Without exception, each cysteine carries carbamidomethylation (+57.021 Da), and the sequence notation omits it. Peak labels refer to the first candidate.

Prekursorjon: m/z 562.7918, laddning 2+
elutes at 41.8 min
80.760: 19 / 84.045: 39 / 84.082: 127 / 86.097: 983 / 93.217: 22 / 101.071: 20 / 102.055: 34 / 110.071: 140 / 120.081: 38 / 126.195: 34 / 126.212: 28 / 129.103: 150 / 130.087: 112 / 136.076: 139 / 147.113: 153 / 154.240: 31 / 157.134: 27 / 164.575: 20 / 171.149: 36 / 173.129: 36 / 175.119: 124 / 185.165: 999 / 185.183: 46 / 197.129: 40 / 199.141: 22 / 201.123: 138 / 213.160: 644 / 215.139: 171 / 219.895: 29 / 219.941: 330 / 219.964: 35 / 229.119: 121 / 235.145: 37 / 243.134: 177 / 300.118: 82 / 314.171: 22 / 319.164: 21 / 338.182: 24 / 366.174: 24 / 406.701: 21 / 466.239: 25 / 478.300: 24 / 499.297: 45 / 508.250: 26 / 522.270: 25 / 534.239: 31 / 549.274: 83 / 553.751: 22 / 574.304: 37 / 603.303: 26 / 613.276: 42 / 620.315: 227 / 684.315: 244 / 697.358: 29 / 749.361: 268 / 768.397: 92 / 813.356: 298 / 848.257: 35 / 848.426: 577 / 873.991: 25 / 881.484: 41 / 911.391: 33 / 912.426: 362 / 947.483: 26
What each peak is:
  175.12 y1 +R
  338.18 y2 +Y
  466.24 y3 +Q
  613.28 y4 +M[+15.9949]
  684.32 y5 +A
  813.36 y6 +E
  912.43 y7 +V
  213.16 b2 +LV
  549.27 y4-CH4SO
  620.32 y5-CH4SO
  749.36 y6-CH4SO
  848.43 y7-CH4SO
  185.17 a2
  201.12 int. VE-CO
  229.12 int. VE
  84.05 immonium E-H2O
  86.10 immonium L/I
  101.07 immonium Q
  102.06 immonium E
  136.08 immonium Y
ID: LVVEAM[+15.9949]QYR (99%)
Modifications: oxidation on M6
Explained intensity: 68%
Bonds covered: 7 of 8
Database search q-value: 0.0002
Protein match: Cytochrome P450 9b2 (Cyp9b2, Q9V4I1)
Location: 256-264
Measured neutral mass: 1123.569 Da

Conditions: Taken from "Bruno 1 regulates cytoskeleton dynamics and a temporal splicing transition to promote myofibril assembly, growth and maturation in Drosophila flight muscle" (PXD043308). Origin (species): Drosophila melanogaster. Dissected flight muscle (30 flies per sample) processed with iST kit (trypsin); peptides separated on 25 cm C18 nanoLC column, 100 min gradient; Q Exactive HF, data-dependent top-10 acquisition, label-free. Enzyme used for proteolysis: trypsin. Mass spectrometer: Q Exactive HF. Fragmentation method: HCD.